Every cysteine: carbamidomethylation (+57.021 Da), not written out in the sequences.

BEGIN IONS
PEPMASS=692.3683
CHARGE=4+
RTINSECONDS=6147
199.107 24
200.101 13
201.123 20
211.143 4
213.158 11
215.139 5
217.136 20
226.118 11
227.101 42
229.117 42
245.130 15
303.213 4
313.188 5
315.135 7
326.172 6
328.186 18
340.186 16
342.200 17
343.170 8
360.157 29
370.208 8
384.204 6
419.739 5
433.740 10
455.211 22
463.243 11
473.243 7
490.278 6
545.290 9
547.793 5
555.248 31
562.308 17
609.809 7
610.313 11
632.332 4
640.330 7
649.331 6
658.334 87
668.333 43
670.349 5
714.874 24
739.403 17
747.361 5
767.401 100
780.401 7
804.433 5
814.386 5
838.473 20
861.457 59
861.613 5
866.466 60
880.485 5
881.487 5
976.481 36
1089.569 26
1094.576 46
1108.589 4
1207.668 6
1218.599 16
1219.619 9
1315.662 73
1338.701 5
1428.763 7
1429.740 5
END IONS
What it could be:
1. GERPDLVVLDLMLPELDGLEVCKR (confidence 99%)
Modified residues: only the fixed ones; Formula: C120H204N32O38S2; Matched intensity: 89%; Organism: Nitrospira moscoviensis
Fragment annotation:
b7 767.401
y11++ 658.334
y11 1315.662
b8 866.466
y7 861.457
b10 1094.576
b6 668.333
internal-DL 229.117
internal-PE 227.101
y8 976.481
b5 555.248
internal-DLM 360.157
y9 1089.569
y12++ 714.874
internal-PE-CO 199.107
internal-PELD 455.211
internal-LM-CO 217.136
a8 838.473
internal-DL-CO 201.123
internal-DLV 328.186
y4 562.308
a7 739.403
internal-LDL 342.200
y10 1218.599
internal-LPE 340.186
internal-LM 245.130
internal-LV 213.158
y3 463.243
b8++ 433.740
y9++ 545.290
b3 343.170
y13++ 780.401
y10++ 609.809
internal-LDLM 473.243
b7++ 384.204
b9++ 490.278
internal-PDL 326.172
b11 1207.668
y11-H2O++ 649.331
y6 804.433
b10++ 547.793
b12 1338.701
y2 303.213
internal-LP 211.143

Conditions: In terms of species, the sample is from Nitrospira moscoviensis. The protease here was trypsin. Acquisition was done on Q Exactive.